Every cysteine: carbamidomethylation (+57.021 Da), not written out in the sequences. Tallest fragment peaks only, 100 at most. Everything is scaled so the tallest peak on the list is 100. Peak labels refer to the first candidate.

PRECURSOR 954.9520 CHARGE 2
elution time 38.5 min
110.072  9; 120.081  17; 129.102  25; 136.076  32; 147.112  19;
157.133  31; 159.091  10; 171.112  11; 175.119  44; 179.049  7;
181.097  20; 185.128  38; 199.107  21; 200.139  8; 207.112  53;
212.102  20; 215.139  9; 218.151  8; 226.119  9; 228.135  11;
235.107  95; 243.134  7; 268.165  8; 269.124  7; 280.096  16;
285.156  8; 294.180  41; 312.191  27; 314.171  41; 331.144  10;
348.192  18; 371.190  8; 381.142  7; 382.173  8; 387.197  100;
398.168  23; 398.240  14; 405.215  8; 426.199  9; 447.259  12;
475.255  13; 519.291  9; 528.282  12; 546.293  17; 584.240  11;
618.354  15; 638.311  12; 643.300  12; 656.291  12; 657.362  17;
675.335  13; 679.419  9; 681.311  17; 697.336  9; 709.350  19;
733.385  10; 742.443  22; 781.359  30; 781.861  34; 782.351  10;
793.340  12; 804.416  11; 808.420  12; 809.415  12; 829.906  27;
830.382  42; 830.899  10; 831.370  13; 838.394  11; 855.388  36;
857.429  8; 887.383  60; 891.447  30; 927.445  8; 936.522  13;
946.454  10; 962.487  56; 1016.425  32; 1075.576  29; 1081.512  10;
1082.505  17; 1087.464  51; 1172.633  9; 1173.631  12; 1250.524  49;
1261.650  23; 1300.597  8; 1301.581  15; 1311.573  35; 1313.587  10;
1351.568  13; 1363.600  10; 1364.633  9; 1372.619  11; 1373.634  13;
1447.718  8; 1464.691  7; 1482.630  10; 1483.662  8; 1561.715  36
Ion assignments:
147.112: y1 +K
294.180: y2 +F
855.388: y7
1311.573: y11
656.291: y11^2
1482.630: y13 +GN
185.128: b2 +AI
314.171: b3 +E
129.102: y1-H2O
405.215: y3-H2O
157.133: a2
120.081: immonium F
136.076: immonium Y
Top candidate: AIEIGNPEETPDGYEFK, probability 0.95
Formula: C85H125N19O31
Cleavages seen: 7 of 16
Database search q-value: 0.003
Apparently also in the isolation window: AYLPTLYAEGPSGSDPDR (2+, m/z 954.95): y1 175.119, b2 235.107, b3 348.192, y3 387.197, b5 546.293, y9 887.383, y10 1016.425, y11 1087.464, y12 1250.524, y15 1561.715

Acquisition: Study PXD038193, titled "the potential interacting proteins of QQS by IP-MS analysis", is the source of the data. Source species: Arabidopsis thaliana. Sample details: material: anthers; time: flower stage 12-15; genotype: wild type; extract: anti-FLAG immunoprecipitation. Protease: trypsin. Fragment spectra were generated by HCD and measured on LTQ.